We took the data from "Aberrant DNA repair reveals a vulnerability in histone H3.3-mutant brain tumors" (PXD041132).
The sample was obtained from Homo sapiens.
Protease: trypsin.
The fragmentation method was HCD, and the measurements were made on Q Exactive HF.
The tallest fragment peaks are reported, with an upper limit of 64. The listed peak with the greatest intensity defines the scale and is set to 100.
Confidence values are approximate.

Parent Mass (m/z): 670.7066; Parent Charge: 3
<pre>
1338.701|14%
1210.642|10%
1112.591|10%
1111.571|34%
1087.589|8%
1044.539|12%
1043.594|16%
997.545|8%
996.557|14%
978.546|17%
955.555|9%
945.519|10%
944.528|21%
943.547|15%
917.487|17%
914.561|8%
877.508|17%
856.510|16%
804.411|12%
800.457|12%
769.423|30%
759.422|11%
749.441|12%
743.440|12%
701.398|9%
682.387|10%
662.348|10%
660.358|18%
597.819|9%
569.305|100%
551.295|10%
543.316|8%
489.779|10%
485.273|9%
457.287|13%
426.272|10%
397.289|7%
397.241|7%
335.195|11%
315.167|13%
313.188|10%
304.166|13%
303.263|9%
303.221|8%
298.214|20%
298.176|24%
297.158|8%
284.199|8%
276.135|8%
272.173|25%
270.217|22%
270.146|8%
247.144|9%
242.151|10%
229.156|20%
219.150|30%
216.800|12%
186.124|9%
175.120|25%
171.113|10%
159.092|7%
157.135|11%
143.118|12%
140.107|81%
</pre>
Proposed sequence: VFGALK[+56.0262]GAVDGGLSIPHSTK (prob. 0.85)
Modifications: propionylation on K6
Molecular formula: C91H148N24O27
Calculated mass: 2009.0946 Da
Mass error: +1.7 ppm
Explained intensity: 41%
Bonds covered: 10 of 19
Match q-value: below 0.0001
Source protein: Large ribosomal subunit protein uL18 (RPL5, P46777)
Location: 159-178
Neutral mass: 2009.098 Da
Residues the ladder does not order: V1-F2, A4-K6, G7-A8, G11-L13, P16-H17, S18-K20
Annotated peaks:
569.305  y5
1111.571  y11
769.423  y7
219.150  a2
298.176  internal SIP
978.546  y10-H2O
996.557  y10
1338.701  y14
315.167  internal GGLS
304.166  b3
800.457  b8
335.195  y3
313.188  internal K[+56.0262]GA
682.387  y6
242.151  internal GAL
1210.642  y12
426.272  internal GALK[+56.0262]
551.295  y5-H2O
489.779  y10-H2O(2+)
247.144  b2
276.135  internal FGA
997.545  b10-NH3
159.092  y3-H2O(2+)